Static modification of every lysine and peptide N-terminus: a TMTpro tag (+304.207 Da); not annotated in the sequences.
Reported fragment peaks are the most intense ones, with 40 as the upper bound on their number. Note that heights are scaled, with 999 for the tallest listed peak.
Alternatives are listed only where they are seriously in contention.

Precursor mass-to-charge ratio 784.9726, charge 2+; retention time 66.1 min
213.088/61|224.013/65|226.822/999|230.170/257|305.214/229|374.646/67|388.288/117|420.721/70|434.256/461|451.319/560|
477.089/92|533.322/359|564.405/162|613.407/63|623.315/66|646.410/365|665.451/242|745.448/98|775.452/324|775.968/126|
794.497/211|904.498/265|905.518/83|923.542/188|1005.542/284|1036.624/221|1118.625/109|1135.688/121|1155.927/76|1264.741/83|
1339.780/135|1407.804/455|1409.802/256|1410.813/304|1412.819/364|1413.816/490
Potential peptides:
1. EVIEETLK	99%
Modified residues: only the fixed ones; Share of listed intensity explained: 51%; Bond coverage: 7 of 7; Organism: Bdellovibrio bacteriovorus; Precursor neutral mass: 1567.931 Da
Annotation:
451.32,y1
564.41,y2
665.45,y3
794.50,y4
923.54,y5
1036.62,y6
1135.69,y7
434.26,b1
533.32,b2
646.41,b3
775.45,b4
904.50,b5
1005.54,b6
1118.63,b7
905.52,y5-H2O
775.97,prec-H2O 2+
305.21,tag ion

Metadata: The sample was sourced from Bdellovibrio bacteriovorus HD100. Experimental condition: strain: HD100 and K-12 MG1655; material: cell pellet; genotype: wild type; medium: Ca/HEPES buffer. The enzyme used for digestion was trypsin. These spectra were measured on Orbitrap Fusion Lumos.